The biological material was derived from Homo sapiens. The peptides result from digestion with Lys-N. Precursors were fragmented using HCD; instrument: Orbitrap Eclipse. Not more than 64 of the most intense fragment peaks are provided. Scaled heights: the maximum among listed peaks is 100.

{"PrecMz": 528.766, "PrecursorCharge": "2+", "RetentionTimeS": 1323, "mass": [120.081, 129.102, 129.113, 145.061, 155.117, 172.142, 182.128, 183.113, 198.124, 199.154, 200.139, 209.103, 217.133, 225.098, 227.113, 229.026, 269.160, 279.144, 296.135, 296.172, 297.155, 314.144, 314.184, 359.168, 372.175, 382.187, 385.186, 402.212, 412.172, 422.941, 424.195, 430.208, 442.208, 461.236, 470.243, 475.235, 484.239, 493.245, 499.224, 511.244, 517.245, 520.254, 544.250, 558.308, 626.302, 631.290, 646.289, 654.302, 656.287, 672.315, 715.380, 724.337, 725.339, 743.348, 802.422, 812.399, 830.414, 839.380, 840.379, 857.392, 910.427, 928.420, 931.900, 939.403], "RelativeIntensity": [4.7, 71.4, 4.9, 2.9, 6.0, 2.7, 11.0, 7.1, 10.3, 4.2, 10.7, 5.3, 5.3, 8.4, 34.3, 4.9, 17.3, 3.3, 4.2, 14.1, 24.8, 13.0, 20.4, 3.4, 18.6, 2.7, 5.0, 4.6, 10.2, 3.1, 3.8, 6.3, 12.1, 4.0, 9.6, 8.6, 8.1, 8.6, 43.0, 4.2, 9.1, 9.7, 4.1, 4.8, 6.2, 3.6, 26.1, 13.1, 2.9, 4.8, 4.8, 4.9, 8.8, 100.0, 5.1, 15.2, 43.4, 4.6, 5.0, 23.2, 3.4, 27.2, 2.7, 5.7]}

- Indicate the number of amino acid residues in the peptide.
  Number of residues: 11.

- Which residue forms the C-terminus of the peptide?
  The residue is alanine (A).

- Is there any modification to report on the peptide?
  No, nothing to report.

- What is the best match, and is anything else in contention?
  KANPFGGASHA
Est. probability: 0.99
Other contenders: n/a

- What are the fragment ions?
  227.11 y2
314.14 y3
385.19 y4
442.21 y5
499.22 y6
646.29 y7
743.35 y8
372.18 y8^2
857.39 y9
928.42 y10
200.14 b2
314.18 b3
558.31 b5
830.41 b9
484.24 b10^2
209.10 y2-18
296.14 y3-18
424.20 y5-18
725.34 y8-18
839.38 y9-18
840.38 y9-17
910.43 y10-18
182.13 b2-18
183.11 b2-17
296.17 b3-18
297.16 b3-17
812.40 b9-18
475.24 b10-18^2
172.14 a2
802.42 a9
520.25 prec-17^2
225.10 internal SH
359.17 internal NPF
430.21 internal ANPF
120.08 Imm-F

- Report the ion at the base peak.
  The peak at m/z 743.348 is y8: the last 8 residues (PFGGASHA), charge 1+.